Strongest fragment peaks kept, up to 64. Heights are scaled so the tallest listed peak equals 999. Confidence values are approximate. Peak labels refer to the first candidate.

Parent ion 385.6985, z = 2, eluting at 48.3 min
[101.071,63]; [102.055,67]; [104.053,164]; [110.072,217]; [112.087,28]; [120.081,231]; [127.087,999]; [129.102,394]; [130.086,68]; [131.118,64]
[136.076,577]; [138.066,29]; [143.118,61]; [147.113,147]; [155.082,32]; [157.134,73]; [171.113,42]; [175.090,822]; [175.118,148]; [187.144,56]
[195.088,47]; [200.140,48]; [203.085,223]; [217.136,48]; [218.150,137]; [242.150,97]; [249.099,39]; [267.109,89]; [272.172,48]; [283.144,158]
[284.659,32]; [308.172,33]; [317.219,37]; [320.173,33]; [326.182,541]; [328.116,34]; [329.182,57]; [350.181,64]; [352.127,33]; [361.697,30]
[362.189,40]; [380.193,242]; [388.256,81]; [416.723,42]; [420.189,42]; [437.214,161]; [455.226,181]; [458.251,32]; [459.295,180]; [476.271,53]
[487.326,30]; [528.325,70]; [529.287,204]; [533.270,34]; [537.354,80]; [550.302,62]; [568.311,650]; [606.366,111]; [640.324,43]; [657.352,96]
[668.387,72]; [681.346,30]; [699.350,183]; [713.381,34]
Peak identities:
326.182 → y3 +HGI
455.226 → y4 +E
568.311 → y5 +L
284.659 → y5^2
699.350 → y6 +M
350.181 → y6^2
203.085 → b2 +AM
171.113 → y2-H2O
308.172 → y3-H2O
437.214 → y4-H2O
550.302 → y5-H2O
681.346 → y6-H2O
175.090 → a2
380.193 → internal LEH
102.055 → Imm-E
104.053 → Imm-M
110.072 → Imm-H
Proposed peptide: AMLEHGI
Match confidence: 95%
Mods: none
Theoretical neutral mass: 769.3793 Da
Mass error: +4.1 ppm
Explained intensity: 42%
Cleavages seen: 4 of 6
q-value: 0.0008
Neutral mass: 769.382 Da
Residues the ladder does not order: H5-I7

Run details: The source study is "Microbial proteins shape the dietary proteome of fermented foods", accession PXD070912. The sample: material: tempeh; extract: SDS lysate, S-Trap tryptic peptides. The peptides come from proteins digested with trypsin. Instrument used: Orbitrap Exploris 480. Fragmentation used: HCD.